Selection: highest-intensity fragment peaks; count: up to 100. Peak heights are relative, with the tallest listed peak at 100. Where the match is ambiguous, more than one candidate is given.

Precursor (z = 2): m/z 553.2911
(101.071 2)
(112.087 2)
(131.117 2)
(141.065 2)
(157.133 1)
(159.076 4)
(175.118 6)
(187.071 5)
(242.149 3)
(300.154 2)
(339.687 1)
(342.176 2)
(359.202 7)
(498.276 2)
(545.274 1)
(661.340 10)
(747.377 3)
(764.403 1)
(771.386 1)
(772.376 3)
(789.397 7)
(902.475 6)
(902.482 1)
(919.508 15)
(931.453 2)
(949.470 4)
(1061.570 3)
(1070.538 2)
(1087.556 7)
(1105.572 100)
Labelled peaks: 175.118 is y1+ +R; 359.202 is y3+ +PS; 339.687 is y5++ +YR; 919.508 is y7+ +LQ; 187.071 is b2+ +GE; 300.154 is b3+ +L; 747.377 is b6+ +QYR; 931.453 is b8+ +PS; 342.176 is y3-NH3+; 498.276 is y4-NH3+; 661.340 is y5-NH3+; 789.397 is y6-NH3+; 902.482 is y7-NH3+; 159.076 is a2+; 1105.572 is parent+; 101.071 is imm(Q); 112.087 is imm(R-NH3)
Candidate: GELQYRPSR
Probability correct: 0.99
Lower-ranked matches: none
PTMs: none; Precursor mass error: +0.0 ppm; Bonds covered: 5 of 8; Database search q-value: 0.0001; Protein match: TBC1 domain family member 10B (TBC1D10B, Q4KMP7); Organism: Homo sapiens; Order taken from the database: G1-E2, Y5-R6, P7-S8

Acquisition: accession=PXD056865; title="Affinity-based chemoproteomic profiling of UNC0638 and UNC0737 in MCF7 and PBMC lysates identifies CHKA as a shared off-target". Sample origin: Homo sapiens. Sample conditions: strain: peripheral blood mononuclear cells; material: whole cell lysate; extract: affinity pull-down on immobilised UNC0965 (biotinylated UNC0638). Enzymatic digestion was performed using trypsin. Analysis was carried out on Q Exactive. The software merged each recognised isotope cluster into one peak at charge 1.